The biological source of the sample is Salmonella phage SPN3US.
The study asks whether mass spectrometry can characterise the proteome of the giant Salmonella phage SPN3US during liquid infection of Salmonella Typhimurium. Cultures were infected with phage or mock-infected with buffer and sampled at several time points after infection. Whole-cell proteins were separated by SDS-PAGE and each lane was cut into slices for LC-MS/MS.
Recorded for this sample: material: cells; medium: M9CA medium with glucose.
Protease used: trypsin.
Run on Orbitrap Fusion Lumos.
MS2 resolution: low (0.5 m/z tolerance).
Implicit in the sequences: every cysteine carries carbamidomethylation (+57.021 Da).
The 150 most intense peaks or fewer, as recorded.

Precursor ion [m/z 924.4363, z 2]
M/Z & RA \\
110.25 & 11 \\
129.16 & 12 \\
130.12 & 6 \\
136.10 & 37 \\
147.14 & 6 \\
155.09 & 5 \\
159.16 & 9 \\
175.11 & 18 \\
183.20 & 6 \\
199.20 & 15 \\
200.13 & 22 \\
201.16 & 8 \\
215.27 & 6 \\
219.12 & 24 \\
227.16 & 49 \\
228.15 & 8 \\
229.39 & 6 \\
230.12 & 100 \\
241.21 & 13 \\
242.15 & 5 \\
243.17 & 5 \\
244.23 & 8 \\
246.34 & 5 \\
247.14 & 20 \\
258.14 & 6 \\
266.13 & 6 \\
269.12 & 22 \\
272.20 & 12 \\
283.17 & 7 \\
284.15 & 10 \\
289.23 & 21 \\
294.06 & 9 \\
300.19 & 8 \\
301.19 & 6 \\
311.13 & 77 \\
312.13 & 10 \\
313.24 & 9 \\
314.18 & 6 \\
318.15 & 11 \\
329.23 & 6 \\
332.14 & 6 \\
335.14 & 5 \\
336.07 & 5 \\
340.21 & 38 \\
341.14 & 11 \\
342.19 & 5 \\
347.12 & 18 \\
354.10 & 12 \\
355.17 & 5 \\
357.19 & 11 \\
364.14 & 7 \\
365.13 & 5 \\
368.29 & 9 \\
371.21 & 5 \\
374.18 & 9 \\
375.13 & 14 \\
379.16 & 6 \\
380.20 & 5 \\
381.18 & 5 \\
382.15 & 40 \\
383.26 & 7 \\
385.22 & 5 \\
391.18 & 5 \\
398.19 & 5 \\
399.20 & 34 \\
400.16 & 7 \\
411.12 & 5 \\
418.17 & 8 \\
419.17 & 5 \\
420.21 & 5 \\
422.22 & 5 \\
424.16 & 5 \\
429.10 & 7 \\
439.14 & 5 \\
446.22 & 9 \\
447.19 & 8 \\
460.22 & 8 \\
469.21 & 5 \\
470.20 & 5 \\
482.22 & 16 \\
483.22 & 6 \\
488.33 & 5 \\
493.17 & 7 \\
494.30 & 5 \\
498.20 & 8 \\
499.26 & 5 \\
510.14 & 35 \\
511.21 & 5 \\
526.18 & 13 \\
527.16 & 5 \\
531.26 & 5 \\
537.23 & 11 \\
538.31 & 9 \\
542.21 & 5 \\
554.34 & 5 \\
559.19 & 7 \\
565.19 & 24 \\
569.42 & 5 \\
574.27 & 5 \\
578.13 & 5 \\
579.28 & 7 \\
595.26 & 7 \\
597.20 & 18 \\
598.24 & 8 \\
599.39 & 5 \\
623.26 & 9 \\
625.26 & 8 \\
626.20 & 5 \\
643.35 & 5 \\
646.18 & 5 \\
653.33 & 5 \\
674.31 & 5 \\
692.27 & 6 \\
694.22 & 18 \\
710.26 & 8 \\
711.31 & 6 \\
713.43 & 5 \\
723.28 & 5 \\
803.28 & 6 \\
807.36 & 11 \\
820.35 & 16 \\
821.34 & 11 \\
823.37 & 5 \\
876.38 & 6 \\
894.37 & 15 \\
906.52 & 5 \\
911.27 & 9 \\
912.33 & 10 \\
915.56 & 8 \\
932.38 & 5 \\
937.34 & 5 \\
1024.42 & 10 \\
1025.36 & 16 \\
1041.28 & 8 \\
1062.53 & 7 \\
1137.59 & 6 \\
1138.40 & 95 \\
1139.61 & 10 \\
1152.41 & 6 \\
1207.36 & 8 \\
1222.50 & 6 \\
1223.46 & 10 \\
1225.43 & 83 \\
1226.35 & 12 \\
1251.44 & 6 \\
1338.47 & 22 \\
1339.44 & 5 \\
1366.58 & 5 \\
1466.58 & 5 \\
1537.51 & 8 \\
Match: YM[Oxidation]AQISPFSLEFENR (prob. 0.99)
Modified residues: oxidation on M2 | Formula: C83H122N20O26S | Mass error: +1.1 ppm | Backbone bonds with an ion: 11 of 14 | Source protein: Uncharacterized protein (SPN3US_0135, G5DEM8) | Stretches of unproven order: Y1-M2, P7-F8, S9-L10
Fragment annotation:
y1 175.11
a2 283.17
y2 289.23
b2 311.13
a3 354.10
b3-H2O 364.14
b3 382.15
b3 M+1 383.26
y3 418.17
a4 482.22
b4-NH3 493.17
b4 510.14
b4 M+1 511.21
y4 565.19
a5 595.26
b5 623.26
b6-H2O 692.27
y5 694.22
b6 710.26
y6 or b7 807.36
y7-H2O 876.38
y7 894.37
precursor-H2O^2 915.56
b8-NH3 937.34
b9-NH3 or y8-NH3 1024.42
b9 or y8 1041.28
y9 1138.40
y10 1225.43
y10 M+1 1226.35
y11 1338.47
y11 M+1 1339.44
y12 1466.58